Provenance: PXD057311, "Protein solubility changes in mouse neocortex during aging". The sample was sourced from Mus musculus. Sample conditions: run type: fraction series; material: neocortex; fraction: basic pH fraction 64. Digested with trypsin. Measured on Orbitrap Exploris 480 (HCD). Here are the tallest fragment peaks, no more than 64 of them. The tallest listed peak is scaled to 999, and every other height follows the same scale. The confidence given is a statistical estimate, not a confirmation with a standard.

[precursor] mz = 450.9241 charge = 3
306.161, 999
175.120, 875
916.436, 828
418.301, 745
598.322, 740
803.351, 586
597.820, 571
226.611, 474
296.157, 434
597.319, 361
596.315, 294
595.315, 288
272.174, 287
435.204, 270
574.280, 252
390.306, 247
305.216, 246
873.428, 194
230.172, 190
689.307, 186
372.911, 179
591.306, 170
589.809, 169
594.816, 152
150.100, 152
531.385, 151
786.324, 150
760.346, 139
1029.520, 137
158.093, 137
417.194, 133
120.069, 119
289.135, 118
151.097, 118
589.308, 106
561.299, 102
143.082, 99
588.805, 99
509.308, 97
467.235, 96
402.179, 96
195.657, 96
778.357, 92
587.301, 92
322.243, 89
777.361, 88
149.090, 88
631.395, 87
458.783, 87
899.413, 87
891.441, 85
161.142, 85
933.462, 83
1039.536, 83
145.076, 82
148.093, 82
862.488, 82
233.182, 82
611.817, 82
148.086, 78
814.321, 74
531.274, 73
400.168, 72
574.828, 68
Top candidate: (+304.21)-IINDREMR
Probability correct: 99%
Other candidates: n/a
Mods: a TMTpro tag on the N-terminus | Calculated mass: 1349.7410 Da | Intensity explained: 49% | Bonds covered: 6 of 7 | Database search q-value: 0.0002 | From protein: ADP-ribosylation factor 6 (Arf6, P62331) | Position in protein: 106-113
Explained peaks:
306.161, 999 = y2
175.120, 875 = y1
916.436, 828 = y7-NH3
418.301, 745 = b1
598.322, 740 = unknown
803.351, 586 = y6-NH3
597.820, 571 = unknown
226.611, 474 = unknown
296.157, 434 = y4(2+)
597.319, 361 = unknown
596.315, 294 = unknown
595.315, 288 = unknown
272.174, 287 = unknown
435.204, 270 = y3
574.280, 252 = y4-NH3
390.306, 247 = a1
305.216, 246 = cleaved tag
873.428, 194 = unknown
230.172, 190 = unknown
689.307, 186 = y5-NH3
372.911, 179 = unknown
591.306, 170 = y4
589.809, 169 = unknown
594.816, 152 = unknown
150.100, 152 = unknown
531.385, 151 = b2
786.324, 150 = unknown
760.346, 139 = unknown
1029.520, 137 = unknown
158.093, 137 = y1-NH3
417.194, 133 = y3-H2O
120.069, 119 = unknown
289.135, 118 = y2-NH3
151.097, 118 = unknown
589.308, 106 = unknown
561.299, 102 = unknown
143.082, 99 = unknown
588.805, 99 = unknown
509.308, 97 = unknown
467.235, 96 = y7(2+)
402.179, 96 = y6-NH3(2+)
195.657, 96 = unknown
778.357, 92 = unknown
587.301, 92 = unknown
322.243, 89 = unknown
777.361, 88 = unknown
149.090, 88 = unknown
631.395, 87 = unknown
458.783, 87 = b5(2+)
899.413, 87 = unknown
891.441, 85 = unknown
161.142, 85 = unknown
933.462, 83 = y7
1039.536, 83 = unknown
145.076, 82 = unknown
148.093, 82 = unknown
862.488, 82 = unknown
233.182, 82 = unknown
611.817, 82 = unknown
148.086, 78 = unknown
814.321, 74 = unknown
531.274, 73 = unknown
400.168, 72 = unknown
574.828, 68 = unknown